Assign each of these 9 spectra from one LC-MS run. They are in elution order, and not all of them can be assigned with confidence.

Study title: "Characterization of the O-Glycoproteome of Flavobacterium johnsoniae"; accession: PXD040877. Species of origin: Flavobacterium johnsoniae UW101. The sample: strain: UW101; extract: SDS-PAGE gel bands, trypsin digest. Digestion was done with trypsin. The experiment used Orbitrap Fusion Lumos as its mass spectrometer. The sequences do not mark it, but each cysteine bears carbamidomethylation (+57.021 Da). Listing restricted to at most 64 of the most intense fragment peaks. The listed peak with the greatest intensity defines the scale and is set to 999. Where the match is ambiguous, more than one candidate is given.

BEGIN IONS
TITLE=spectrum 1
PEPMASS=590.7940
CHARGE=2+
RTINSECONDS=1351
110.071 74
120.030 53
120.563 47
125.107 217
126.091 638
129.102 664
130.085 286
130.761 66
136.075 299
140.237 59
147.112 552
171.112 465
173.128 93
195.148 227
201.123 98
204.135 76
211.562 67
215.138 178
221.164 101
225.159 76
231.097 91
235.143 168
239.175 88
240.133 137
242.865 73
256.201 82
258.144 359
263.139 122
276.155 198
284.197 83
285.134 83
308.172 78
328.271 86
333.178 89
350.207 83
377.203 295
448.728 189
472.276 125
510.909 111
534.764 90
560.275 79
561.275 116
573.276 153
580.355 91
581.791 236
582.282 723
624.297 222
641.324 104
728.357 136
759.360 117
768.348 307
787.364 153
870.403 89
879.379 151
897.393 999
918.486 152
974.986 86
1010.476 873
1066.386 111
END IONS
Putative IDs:
  [Acetyl]-KLENNYTEK	very likely, 90%
Molecular formula: C51H81N13O19 | Explained intensity: 60% | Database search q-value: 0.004 | Neutral mass: 1179.573 Da
Peaks accounted for:
y1-H2O 129.102
y1-NH3 130.085
immonium Y 136.075
y1 147.112
b1 171.112
internal TE 231.097
a2 256.201
y2-H2O 258.144
y2 276.155
b2 284.197
y3 377.203
parent-H2O++ 581.791
parent-NH3++ 582.282
b5-NH3 624.297
b5 641.324
y6 768.348
b6-NH3 787.364
y7-H2O 879.379
y7 897.393
y8 1010.476

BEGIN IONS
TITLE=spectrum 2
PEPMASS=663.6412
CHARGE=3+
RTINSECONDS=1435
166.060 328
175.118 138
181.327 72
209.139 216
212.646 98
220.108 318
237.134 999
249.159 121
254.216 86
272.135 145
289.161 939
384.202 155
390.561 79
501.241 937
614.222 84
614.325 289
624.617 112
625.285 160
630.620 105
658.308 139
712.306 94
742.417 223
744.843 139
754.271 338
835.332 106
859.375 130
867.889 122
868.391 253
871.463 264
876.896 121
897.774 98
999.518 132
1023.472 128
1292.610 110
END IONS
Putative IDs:
  VHFSDGSVHQEKLPDNR with an aluminium ion in place of three protons (+23.958 Da); the site is not settled	very likely, 90%
Neutral mass: 1987.902 Da
Peaks accounted for:
y1 175.118
a2 209.139
b2 237.134
y2-NH3 272.135
y2 289.161
b3 384.202
y4 501.241
y5 614.325
y16+++ 630.620
y6 742.417
b13++ 744.843
b7 754.271
b8-H2O 835.332
y15-H2O++ 867.889
y15-H2O++ iso1 868.391
y7 871.463
y15++ 876.896
y8 999.518

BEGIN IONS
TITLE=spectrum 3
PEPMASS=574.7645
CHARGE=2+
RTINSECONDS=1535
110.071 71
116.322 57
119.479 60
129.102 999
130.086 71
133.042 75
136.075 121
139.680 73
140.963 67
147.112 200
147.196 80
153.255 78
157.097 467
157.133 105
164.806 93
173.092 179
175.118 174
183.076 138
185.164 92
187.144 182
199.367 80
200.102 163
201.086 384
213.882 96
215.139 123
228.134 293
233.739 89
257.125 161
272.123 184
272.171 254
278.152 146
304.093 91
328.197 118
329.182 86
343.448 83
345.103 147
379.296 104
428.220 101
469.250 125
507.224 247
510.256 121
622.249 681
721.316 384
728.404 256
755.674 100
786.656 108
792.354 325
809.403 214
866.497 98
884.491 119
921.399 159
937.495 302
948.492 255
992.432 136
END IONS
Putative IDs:
  GVAEAVN[Deamidated]NDMK	very likely, 95%
Molecular formula: C46H77N13O19S | Explained intensity: 53% | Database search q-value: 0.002 | Neutral mass: 1147.514 Da
Peaks accounted for:
a2 129.102
y1-NH3 130.086
y1 147.112
b2 157.097
internal AE-CO 173.092
internal AE-H2O 183.076
internal AE 201.086
b3 228.134
internal AEA 272.123
y2 278.152
internal N[Deamidated]ND 345.103
y4 507.224
y5 622.249
y6 721.316
y7 792.354
y8 921.399
y9 992.432

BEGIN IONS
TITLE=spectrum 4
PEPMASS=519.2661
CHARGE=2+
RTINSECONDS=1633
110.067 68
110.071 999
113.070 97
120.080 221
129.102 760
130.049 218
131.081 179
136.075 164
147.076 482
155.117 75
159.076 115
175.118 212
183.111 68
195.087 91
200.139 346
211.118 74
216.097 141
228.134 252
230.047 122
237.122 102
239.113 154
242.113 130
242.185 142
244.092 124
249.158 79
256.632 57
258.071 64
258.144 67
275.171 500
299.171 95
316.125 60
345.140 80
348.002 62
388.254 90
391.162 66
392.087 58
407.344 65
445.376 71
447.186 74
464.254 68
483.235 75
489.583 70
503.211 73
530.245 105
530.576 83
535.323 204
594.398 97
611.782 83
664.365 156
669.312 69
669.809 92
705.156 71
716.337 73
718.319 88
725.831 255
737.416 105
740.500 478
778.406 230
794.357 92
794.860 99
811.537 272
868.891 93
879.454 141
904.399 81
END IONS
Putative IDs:
  GTTNEFLKQ	near certain, 99%
Molecular formula: C45H72N12O16 | Explained intensity: 29% | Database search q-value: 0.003 | Neutral mass: 1036.518 Da | Peptide ends: one end was not made by the enzyme
Peaks accounted for:
immonium F 120.080
y1-NH3 130.049
a2 131.081
y1 147.076
b2 159.076
b3-H2O 242.113
y2-NH3 258.144
y2 275.171
internal TNE 345.140
y3 388.254
internal NEF 391.162
b5 503.211
y4 535.323
y5 664.365
y6 778.406
y7 879.454

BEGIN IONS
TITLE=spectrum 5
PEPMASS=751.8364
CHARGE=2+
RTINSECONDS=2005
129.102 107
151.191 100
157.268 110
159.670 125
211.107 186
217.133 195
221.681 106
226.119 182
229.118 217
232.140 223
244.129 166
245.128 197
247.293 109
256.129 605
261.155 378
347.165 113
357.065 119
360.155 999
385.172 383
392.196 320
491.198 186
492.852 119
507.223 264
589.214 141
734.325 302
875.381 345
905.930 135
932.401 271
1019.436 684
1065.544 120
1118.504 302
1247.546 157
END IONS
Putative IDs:
  [Acetyl]-NVEVSGPYMHDGR	likely, 65%
  other	long shot, 35%
Neutral mass: 1501.658 Da
Peaks accounted for:
internal VSG-H2O 226.119
y2 232.140
internal VSG 244.129
b2 256.129
y3 347.165
b3 385.172
y7 875.381
y8 932.401
y10 1118.504
y11 1247.546

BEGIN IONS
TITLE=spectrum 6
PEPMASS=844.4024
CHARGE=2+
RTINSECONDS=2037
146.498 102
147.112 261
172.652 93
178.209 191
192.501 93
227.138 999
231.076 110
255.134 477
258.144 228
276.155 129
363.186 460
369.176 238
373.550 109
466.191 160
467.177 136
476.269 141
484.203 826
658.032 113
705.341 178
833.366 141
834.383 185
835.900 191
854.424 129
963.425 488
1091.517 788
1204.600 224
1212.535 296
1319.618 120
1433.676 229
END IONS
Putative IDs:
  [Delta:H(2)C(2)]-DLNDLKEENDLSEK	very likely, 85%
  other	long shot, 15%
Explained intensity: 85% | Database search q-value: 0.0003 | Neutral mass: 1686.790 Da
Peaks accounted for:
y1 147.112
a2 227.138
b2 255.134
y2-H2O 258.144
y2 276.155
y3 363.186
b3 369.176
b4-H2O 466.191
b4-NH3 467.177
y4 476.269
b4 484.203
y6 705.341
y7 834.383
b7 854.424
y8 963.425
y9 1091.517
y10 1204.600
b10 1212.535
y11 1319.618
y12 1433.676

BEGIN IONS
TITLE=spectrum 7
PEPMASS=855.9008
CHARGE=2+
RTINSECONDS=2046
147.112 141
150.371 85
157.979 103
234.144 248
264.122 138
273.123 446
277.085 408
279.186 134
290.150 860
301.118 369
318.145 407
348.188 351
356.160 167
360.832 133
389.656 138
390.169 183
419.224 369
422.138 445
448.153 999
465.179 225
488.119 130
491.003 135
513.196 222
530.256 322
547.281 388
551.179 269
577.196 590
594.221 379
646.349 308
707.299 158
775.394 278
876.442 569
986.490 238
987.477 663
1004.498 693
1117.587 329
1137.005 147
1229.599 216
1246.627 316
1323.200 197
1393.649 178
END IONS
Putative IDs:
  [Delta:H(2)C(2)]-QYM[Oxidation]EIQTEVQANSK	likely, 75%
  other	long shot, 25%
Neutral mass: 1709.787 Da
Peaks accounted for:
y1 147.112
y2 234.144
internal M[Oxidation]E 277.085
a2 290.150
b2-NH3 301.118
b2 318.145
y3 348.188
internal M[Oxidation]EI 390.169
y4 419.224
b3-NH3 448.153
b3 465.179
y5-NH3 530.256
y5 547.281
b4-NH3 577.196
b4 594.221
y6 646.349
b5 707.299
y7 775.394
y8 876.442
y9-H2O 986.490
y9-NH3 987.477
y9 1004.498
y10 1117.587
y11-NH3 1229.599
y11 1246.627
y12 1393.649

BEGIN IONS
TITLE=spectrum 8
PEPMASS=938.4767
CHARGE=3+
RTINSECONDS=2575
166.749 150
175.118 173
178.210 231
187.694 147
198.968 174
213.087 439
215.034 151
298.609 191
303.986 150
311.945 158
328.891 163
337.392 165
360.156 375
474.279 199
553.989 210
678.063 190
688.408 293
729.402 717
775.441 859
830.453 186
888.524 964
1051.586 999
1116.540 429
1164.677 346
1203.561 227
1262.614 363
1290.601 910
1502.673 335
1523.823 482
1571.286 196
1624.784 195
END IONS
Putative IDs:
  [Delta:H(2)C(2)]-IRGGYGVTGNDSSPDFLYLSTIGNKR	likely, 75%
  other	long shot, 25%
Neutral mass: 2812.408 Da
Peaks accounted for:
y1 175.118
internal PD 213.087
internal PDF 360.156
y4 474.279
y6 688.408
b7 729.402
y7 775.441
b8 830.453
y8 888.524
y9 1051.586
b11 1116.540
y10 1164.677
b12 1203.561
a13 1262.614
b13 1290.601
b15 1502.673
y13 1523.823

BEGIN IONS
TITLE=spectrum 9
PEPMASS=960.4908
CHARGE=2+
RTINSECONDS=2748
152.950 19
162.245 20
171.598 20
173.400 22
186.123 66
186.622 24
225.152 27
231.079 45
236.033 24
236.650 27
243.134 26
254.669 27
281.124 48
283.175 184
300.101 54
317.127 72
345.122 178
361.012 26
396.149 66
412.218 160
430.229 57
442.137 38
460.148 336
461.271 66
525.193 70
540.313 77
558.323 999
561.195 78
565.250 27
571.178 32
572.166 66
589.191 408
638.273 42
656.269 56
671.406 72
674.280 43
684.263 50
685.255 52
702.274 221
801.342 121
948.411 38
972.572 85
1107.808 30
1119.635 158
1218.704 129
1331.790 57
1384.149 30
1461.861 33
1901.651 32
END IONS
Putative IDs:
  [Acetyl]-MGNDEIVFTSLIPGKEK	likely, 80%
  other	long shot, 20%
Neutral mass: 1918.967 Da
Peaks accounted for:
internal GK 186.123
b2 231.079
internal EI 243.134
internal PGK 283.175
a3 317.127
b3 345.122
internal PGKE 412.218
b4-H2O 442.137
b4 460.148
y4 461.271
y5-H2O 540.313
y5 558.323
a5 561.195
b5-H2O 571.178
b5-NH3 572.166
b5 589.191
y6 671.406
a6 674.280
b6-H2O 684.263
b6 702.274
b7 801.342
b8 948.411
y9 972.572
y10 1119.635
y11 1218.704
y12 1331.790